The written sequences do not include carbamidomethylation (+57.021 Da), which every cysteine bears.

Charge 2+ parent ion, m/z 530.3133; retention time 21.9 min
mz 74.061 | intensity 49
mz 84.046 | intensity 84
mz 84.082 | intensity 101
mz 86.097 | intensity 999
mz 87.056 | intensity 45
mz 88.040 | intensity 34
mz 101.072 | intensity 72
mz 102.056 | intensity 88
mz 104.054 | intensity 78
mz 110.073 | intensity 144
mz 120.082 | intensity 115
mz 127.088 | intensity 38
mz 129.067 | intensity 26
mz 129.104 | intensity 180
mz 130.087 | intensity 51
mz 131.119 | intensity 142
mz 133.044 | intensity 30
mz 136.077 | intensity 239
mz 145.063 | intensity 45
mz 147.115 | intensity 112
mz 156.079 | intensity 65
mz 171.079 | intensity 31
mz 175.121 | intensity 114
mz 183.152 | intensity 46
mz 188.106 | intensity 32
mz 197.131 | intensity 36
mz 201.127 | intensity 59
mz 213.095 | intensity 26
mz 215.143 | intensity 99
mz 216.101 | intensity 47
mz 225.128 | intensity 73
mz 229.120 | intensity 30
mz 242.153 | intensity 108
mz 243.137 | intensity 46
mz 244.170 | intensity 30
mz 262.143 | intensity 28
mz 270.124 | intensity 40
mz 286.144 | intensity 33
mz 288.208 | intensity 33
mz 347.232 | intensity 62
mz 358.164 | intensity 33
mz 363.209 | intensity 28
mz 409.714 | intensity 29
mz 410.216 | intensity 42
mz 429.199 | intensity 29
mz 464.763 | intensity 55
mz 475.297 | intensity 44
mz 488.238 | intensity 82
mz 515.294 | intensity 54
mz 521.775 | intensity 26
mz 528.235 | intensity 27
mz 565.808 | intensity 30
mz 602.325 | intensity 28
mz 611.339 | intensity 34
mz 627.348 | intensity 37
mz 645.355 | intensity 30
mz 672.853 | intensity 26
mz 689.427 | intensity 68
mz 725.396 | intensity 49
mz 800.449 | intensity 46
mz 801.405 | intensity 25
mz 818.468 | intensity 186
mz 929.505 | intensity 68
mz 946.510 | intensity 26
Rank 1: LQETIQSLK
Posterior probability: 99%
Other possibilities: n/a
Modifications: none | Share of listed intensity explained: 51% | Protein: Transmembrane protein 214 (TMEM214, Q6NUQ4) | Precursor neutral mass: 1058.612 Da | Peptide ends: one end was not made by the enzyme
Marked peaks: 74.061: imm(T) | 84.046: imm(E-H2O) | 84.082: imm(K-NH3) | 86.097: imm(L/I) | 101.072: imm(Q) | 102.056: imm(E) | 129.104: y1-H2O | 130.087: y1-NH3 | 147.115: y1 | 225.128: b2-NH3 | 242.153: b2 | 347.232: y3 | 464.763: y8-H2O^2 | 475.297: y4 | 689.427: y6 | 800.449: y7-H2O | 818.468: y7 | 929.505: y8-NH3

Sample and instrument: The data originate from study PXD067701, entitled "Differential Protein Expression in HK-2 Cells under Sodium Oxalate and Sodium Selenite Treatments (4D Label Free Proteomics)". The sample comes from Homo sapiens. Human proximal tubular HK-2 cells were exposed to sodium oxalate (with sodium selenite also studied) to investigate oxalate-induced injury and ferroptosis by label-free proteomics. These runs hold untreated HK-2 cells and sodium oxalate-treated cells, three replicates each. Experimental condition: strain: HK-2; material: cells. Cleavage enzyme: trypsin. Instrument: Q Exactive (fragmentation by HCD).